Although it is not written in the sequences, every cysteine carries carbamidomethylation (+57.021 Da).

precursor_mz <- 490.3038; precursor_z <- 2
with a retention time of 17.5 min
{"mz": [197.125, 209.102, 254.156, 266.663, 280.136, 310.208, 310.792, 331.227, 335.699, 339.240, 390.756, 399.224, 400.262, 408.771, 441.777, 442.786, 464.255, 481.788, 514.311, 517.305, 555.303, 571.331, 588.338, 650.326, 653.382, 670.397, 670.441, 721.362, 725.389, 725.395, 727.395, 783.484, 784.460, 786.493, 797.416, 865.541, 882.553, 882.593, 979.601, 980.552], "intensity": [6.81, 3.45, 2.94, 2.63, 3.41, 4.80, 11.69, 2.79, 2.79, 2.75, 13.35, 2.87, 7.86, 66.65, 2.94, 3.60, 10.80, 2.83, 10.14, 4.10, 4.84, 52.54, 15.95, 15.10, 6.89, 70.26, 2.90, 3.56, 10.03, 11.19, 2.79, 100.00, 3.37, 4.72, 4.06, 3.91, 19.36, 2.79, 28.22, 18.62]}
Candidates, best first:
  PVLVGNKPR (near certain, 99%)
Modified residues: none | Bonds covered: 6 of 8 | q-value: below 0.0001 | Organism: Caulobacter vibrioides | Measured neutral mass: 978.593 Da | Stretches of unproven order: K7-R9
Interpreted peaks:
b(2)	197.125
b(3)	310.208
y(6) 2+	335.699
y(3)	400.262
y(8) 2+	441.777
p-NH3 2+	481.788
y(4)	514.311
y(5)	571.331
y(6)-NH3	653.382
y(6)	670.397
y(7)	783.484
y(8)-NH3	865.541
y(8)	882.553
p	979.601

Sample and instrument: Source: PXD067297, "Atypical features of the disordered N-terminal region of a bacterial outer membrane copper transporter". Sample origin: Caulobacter vibrioides NA1000. The sample: strain: NA1000; medium: PYE. Protein digestion was performed with trypsin. The data come from timsTOF Pro.